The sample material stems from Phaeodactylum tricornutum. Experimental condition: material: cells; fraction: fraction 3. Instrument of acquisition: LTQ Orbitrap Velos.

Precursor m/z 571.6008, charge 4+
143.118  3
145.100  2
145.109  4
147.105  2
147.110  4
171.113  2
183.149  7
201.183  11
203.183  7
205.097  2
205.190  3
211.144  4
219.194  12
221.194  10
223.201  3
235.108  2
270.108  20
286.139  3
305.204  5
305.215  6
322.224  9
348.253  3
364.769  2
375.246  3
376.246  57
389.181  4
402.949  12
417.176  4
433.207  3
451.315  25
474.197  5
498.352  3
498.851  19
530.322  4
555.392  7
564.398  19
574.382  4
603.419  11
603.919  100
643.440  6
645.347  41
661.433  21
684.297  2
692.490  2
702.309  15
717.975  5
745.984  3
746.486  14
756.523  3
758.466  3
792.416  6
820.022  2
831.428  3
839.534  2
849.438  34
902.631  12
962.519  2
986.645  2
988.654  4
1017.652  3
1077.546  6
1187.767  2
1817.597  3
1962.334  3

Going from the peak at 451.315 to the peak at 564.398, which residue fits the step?
Gap: 113.083 | Match: leucine or isoleucine (L/I) | Residue mass: 113.084

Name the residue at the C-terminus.
K (lysine).

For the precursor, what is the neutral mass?
First m/z − 1.00728, then × 4: 2282.374 Da.

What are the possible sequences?
(+304.21)-APGDFGLDPLK(+304.21)IK(+304.21) 99%

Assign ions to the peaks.
y1 451.315
y2 564.398
y3(2+) 498.851
y4(2+) 555.392
y5(2+) 603.919
y5(3+) 402.949
y6(2+) 661.433
y7(2+) 717.975
y8(2+) 746.486
y9(2+) 820.022
b1 376.246
b3 530.322
b4 645.347
b5 792.416
b6 849.438
b7 962.519
b8 1077.546
b6-H2O 831.428
a1 348.253
GL-CO internal 143.118
GL internal 171.113
PL-CO internal 183.149
FG internal 205.097
PL internal 211.144
PGD internal 270.108
GLD internal 286.139
PGDF internal 417.176
DFGL internal 433.207
PGDFG internal 474.197
PLK(+304.21) internal 643.440
PLK(+304.21)I internal 756.523
DPLK(+304.21) internal 758.466
tag ion 305.215

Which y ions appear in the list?
y1, y2, y3, y4, y5, y6, y7, y8 and y9.

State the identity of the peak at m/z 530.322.
Identity of m/z 530.322: b3 - the first 3 residues (APG), charge 1+.